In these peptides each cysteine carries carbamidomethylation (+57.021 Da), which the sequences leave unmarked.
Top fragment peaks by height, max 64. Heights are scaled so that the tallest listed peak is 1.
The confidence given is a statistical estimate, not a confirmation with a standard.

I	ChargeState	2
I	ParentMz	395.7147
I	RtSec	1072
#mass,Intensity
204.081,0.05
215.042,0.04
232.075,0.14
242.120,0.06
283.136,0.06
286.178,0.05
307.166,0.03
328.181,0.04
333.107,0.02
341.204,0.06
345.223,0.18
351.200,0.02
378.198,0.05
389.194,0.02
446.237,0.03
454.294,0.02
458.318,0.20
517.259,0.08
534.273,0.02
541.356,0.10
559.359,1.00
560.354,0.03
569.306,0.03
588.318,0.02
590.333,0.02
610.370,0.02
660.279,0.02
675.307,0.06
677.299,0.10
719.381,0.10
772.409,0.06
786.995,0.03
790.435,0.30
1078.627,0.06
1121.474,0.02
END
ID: ACTIAVR - 98%
Chemical formula: C32H59N11O10S | Theoretical neutral mass: 789.4167 Da | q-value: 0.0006 | From protein: Peroxisomal acyl-coenzyme A oxidase 2 (Acox2, Q9QXD1) | Organism: Mus musculus | Stretches of unproven order: A5-R7
Ion assignments: {"a2": 204.081, "b2": 232.075, "int. TIA": 286.178, "y3": 345.223, "y4": 458.318, "y5-H2O": 541.356, "y5": 559.359, "y6": 719.381}

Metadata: Sampled organism(s): Mus musculus. Protease for the digest: trypsin. Instrument: TripleTOF 5600.